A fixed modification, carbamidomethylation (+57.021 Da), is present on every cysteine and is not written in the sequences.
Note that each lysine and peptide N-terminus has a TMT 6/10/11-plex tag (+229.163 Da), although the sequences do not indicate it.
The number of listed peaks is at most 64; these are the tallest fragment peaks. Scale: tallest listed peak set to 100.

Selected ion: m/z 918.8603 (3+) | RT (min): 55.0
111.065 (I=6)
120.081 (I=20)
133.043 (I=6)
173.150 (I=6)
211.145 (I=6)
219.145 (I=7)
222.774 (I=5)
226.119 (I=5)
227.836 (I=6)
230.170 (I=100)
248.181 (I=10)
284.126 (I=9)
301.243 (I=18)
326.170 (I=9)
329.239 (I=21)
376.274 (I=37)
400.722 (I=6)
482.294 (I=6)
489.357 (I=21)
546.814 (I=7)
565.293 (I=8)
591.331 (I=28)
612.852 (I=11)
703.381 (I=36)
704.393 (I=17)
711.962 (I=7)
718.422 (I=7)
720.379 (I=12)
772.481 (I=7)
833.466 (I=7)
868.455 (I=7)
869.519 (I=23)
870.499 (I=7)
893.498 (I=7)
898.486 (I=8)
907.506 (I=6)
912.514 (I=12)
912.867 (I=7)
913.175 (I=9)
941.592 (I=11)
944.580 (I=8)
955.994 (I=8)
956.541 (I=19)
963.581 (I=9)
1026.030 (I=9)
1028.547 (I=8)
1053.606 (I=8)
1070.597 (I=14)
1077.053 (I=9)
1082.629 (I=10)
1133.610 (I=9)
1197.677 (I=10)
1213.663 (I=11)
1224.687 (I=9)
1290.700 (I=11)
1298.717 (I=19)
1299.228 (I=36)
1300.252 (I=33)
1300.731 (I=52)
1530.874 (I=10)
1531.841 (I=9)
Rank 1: VFDEFKPLVEEPQNLIK with a sodium ion in place of a proton (+21.982 Da) (unlocalised)
Confidence: good
Observed mass: 2753.559 Da
Annotated peaks:
111.065 (I=6) (?)
120.081 (I=20) (immonium F)
133.043 (I=6) (?)
173.150 (I=6) (?)
211.145 (I=6) (?)
219.145 (I=7) (?)
222.774 (I=5) (?)
226.119 (I=5) (?)
227.836 (I=6) (?)
230.170 (I=100) (tag ion)
248.181 (I=10) (?)
284.126 (I=9) (?)
301.243 (I=18) (a1)
326.170 (I=9) (?)
329.239 (I=21) (b1)
376.274 (I=37) (y1)
400.722 (I=6) (?)
482.294 (I=6) (?)
489.357 (I=21) (y2)
546.814 (I=7) (y7++)
565.293 (I=8) (?)
591.331 (I=28) (b3)
612.852 (I=11) (b6++)
703.381 (I=36) (?)
704.393 (I=17) (?)
711.962 (I=7) (?)
718.422 (I=7) (?)
720.379 (I=12) (b4)
772.481 (I=7) (?)
833.466 (I=7) (?)
868.455 (I=7) (?)
869.519 (I=23) (?)
870.499 (I=7) (?)
893.498 (I=7) (?)
898.486 (I=8) (b11-H2O++)
907.506 (I=6) (b11++)
912.514 (I=12) (?)
912.867 (I=7) (parent-H2O+++)
913.175 (I=9) (parent-NH3+++)
941.592 (I=11) (y6)
944.580 (I=8) (y12++)
955.994 (I=8) (?)
956.541 (I=19) (?)
963.581 (I=9) (?)
1026.030 (I=9) (?)
1028.547 (I=8) (?)
1053.606 (I=8) (?)
1070.597 (I=14) (?)
1077.053 (I=9) (b14++)
1082.629 (I=10) (y14++)
1133.610 (I=9) (b15++)
1197.677 (I=10) (?)
1213.663 (I=11) (y16++)
1224.687 (I=9) (b6)
1290.700 (I=11) (?)
1298.717 (I=19) (?)
1299.228 (I=36) (?)
1300.252 (I=33) (?)
1300.731 (I=52) (?)
1530.874 (I=10) (y11)
1531.841 (I=9) (?)

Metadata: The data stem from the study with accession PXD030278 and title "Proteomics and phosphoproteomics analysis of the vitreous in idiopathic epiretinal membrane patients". The specimen is from Homo sapiens. Conditions of this sample: material: vitreous humor. For digestion, trypsin was used. The mass spectrometer used was Orbitrap Exploris 480, with HCD as the fragmentation method.